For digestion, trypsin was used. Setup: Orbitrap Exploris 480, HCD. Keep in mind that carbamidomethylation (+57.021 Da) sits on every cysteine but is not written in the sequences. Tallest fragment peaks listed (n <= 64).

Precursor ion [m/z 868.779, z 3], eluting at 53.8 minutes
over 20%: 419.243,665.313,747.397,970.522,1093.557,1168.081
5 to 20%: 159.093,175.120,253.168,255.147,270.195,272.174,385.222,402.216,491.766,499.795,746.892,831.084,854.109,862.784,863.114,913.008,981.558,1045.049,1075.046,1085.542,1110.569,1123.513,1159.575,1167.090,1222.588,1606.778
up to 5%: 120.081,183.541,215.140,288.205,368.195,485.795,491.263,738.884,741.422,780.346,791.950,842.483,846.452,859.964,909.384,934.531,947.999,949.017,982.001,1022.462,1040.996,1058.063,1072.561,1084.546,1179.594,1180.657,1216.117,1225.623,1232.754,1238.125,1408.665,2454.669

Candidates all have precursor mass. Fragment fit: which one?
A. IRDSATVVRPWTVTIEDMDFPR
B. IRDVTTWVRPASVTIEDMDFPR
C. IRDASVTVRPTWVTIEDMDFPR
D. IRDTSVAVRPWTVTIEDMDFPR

C, namely IRDASVTVRPTWVTIEDMDFPR. Matched b and y ions stand at 22 for A, 19 for B, 25 for C and 22 for D.

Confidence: 0.99
Interpreted peaks: 120.081: Imm-F, 159.093: Imm-W, 175.120: y1, 215.140: int. TI, 253.168: b2-NH3, 255.147: y2-NH3, 270.195: b2, 272.174: y2, 368.195: b3-NH3, 385.222: b3, 402.216: y3-NH3, 419.243: y3, 499.795: b9++, 665.313: y5, 741.422: b13++, 780.346: y6, 791.950: b14++, 842.483: b8, 862.784: precursor-H2O+++, 863.114: precursor-NH3+++, 909.384: y7, 913.008: b16++, 970.522: b17++, 981.558: b9-NH3, 982.001: y16++, 1022.462: y8, 1075.046: y18++, 1084.546: b19-H2O++, 1093.557: b19++, 1110.569: y19++, 1123.513: y9, 1159.575: y20-NH3++, 1167.090: b20++, 1168.081: y20++, 1222.588: y10, 1408.665: y11, 1606.778: y13